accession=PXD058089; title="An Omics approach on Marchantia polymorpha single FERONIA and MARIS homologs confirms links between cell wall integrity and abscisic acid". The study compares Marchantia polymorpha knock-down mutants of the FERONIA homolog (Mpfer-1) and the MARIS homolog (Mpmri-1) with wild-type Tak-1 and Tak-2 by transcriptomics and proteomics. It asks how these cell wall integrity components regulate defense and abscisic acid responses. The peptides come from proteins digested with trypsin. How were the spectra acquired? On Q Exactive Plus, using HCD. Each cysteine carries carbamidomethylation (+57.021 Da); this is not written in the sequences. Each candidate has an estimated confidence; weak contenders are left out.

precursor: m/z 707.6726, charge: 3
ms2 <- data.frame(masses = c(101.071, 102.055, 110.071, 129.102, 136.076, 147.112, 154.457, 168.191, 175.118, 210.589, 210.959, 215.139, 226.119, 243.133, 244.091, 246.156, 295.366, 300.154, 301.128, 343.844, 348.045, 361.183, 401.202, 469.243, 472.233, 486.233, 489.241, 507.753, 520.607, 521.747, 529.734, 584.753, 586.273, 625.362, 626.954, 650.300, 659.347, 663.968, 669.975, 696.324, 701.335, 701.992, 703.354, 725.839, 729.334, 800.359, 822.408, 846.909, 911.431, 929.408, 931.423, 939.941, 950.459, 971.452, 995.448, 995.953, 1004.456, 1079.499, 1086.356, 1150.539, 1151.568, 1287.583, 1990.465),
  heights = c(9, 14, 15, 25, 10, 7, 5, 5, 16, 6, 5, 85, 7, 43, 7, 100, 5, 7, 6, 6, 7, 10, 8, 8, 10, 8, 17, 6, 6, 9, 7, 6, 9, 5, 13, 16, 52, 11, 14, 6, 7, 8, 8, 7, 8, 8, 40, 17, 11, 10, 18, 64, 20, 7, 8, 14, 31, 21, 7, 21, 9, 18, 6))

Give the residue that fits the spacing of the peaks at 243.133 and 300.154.
With a residue mass of 57.021, glycine (G) matches the gap of 57.021.

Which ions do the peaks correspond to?
175.12: y1 +R; 246.16: y2 +A; 361.18: y3 +D; 489.24: y4 +Q; 659.35: y6 +GL; 822.41: y7 +Y; 950.46: y8 +Q; 1079.50: y9 +E; 1150.54: y10 +A; 1287.58: y11 +H; 725.84: y12^2+ +Y; 846.91: y14^2+ +NK; 911.43: y15^2+ +E; 939.94: y16^2+ +G; 1004.46: y17^2+ +E; 669.98: y17^3+; 243.13: b2 +LE; 300.15: b3 +G; 971.45: b8; 486.23: b8^2+; 521.75: b9^2+ +A; 586.27: b10^2+ +E; 650.30: b11^2+ +Q; 931.42: y16-NH3^2+; 995.45: y17-H2O^2+; 995.95: y17-NH3^2+; 929.41: b16-H2O^2+; 215.14: a2; 701.99: p-NH3^3+; 244.09: int. EN; 301.13: int. YH; 101.07: imm Q; 102.06: imm E; 110.07: imm H; 136.08: imm Y

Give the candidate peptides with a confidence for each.
1. LEGENKYHAEQYGLQDAR - 99%